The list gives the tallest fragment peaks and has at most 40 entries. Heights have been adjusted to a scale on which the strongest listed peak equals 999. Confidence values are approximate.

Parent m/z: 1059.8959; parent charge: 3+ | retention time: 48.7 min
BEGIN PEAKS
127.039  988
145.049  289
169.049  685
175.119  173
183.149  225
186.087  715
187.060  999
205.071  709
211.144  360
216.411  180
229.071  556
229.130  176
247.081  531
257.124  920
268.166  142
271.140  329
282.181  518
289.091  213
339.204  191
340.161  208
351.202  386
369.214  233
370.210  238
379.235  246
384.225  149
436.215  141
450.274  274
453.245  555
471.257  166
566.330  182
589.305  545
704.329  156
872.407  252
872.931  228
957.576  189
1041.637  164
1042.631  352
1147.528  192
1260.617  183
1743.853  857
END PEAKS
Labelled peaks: 257.124 -> b3, 1743.853 -> y16, 186.087 -> b2, 453.245 -> b5-H2O, 589.305 -> y5, 282.181 -> int(PLA), 271.140 -> int(GNV), 370.210 -> b4, 369.214 -> int(PLAS), 1147.528 -> y10, 1260.617 -> y11, 566.330 -> b6-H2O, 229.130 -> a3, 175.119 -> y1, 471.257 -> b5, 704.329 -> y6, 384.225 -> int(IGNV)
Top candidate: NAALTIGNVLPLASVPEGTVLTNVEDKNGDR [90%]
Modified residues: none
Formula: C136H229N39O48
Calculated mass: 3176.6677 Da
Share of listed intensity explained: 43%
Bond coverage: 10 of 30
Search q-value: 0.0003
Protein match: 60S ribosomal protein (AA0117_g4521, A0A177DHW8)
Position in protein: 93-123
Residues the ladder does not order: N1-A2, I6-V15, P16-V20, T22-E25, K27-D30

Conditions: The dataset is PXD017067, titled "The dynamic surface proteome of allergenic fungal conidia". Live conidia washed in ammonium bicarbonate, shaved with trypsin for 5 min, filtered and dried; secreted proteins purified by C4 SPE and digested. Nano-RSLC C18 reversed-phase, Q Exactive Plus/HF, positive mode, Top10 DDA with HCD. Conditions of this sample: organism: Alternaria alternata; material: resting conidia. Digestion was done with trypsin.